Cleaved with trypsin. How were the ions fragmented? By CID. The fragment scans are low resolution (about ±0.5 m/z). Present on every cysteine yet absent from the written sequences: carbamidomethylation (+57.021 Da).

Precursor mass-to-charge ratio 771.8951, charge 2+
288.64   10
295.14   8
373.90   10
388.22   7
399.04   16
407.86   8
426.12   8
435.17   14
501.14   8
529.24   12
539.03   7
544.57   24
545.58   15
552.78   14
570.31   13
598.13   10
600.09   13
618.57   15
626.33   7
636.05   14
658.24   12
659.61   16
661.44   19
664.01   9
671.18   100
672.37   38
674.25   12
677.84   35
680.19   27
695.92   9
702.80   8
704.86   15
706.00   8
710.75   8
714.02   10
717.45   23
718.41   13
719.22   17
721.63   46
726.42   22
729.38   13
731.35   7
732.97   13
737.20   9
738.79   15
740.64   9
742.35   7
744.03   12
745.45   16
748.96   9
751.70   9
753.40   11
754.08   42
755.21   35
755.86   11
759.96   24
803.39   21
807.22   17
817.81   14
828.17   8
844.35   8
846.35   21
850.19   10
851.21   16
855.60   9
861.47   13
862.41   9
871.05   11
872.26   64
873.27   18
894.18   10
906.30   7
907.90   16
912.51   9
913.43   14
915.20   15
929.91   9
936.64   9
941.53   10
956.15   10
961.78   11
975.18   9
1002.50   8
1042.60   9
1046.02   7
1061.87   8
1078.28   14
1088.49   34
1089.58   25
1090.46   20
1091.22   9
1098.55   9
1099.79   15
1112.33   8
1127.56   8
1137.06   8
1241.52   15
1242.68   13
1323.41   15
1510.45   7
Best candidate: AMVEN(deam)GGLVTGNPLGI [very low]
Precursor neutral mass: 1541.776 Da
Identified fragments: y4 399.04 | y6 570.31 | y7 671.18 | y7 isotope 672.37 | a9 844.35 | b9 872.26 | b9 isotope 873.27 | y12 1112.33 | b12-NH3 1127.56 | y13 or b13 1241.52